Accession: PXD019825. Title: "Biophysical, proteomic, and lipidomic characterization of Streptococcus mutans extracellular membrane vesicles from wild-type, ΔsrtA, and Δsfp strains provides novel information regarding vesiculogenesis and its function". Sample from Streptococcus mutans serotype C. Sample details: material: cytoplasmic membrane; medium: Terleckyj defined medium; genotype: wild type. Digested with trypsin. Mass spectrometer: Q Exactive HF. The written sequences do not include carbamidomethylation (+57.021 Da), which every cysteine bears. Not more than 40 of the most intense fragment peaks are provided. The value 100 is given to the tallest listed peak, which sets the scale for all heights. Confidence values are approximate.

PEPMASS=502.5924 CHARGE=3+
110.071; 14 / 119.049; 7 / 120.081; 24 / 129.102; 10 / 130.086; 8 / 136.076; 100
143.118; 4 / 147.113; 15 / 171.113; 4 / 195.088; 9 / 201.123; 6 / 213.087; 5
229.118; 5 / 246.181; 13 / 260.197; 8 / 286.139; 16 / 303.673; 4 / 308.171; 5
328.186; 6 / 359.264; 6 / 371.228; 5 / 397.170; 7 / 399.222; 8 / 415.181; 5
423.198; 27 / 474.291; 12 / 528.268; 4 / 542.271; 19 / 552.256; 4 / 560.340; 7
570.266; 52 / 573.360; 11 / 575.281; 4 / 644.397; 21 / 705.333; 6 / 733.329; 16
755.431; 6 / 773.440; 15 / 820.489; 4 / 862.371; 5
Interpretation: HGLDFYEAVDIVK
Assignment confidence: confident
Theoretical neutral mass: 1504.7562 Da; Error: -0.5 ppm; Matched intensity: 89%; Cleavages seen: 11 of 12; Protein: Alpha-1,4 glucan phosphorylase (glgP, A0AAX1K2T9); Species: Streptococcus mutans; Order not shown by the fragments: H1-G2
Ions assigned: Imm-H (110.071), Imm-F (120.081), y1-18 (129.102), y1-17 (130.086), Imm-Y (136.076), internal-GL-28 (143.118), y1 (147.113), internal-GL (171.113), b2 (195.088), internal-LD-28 (201.123), internal-LD (229.118), y2 (246.181), internal-GLD (286.139), b3 (308.171), internal-VDI (328.186), y3 (359.264), internal-AVDI (399.222), internal-EAVD (415.181), b4 (423.198), y4 (474.291), a5 (542.271), b5-18 (552.256), b5 (570.266), y5 (573.360), y6 (644.397), a6 (705.333), b6 (733.329), y7-18 (755.431), y7 (773.440), b7 (862.371)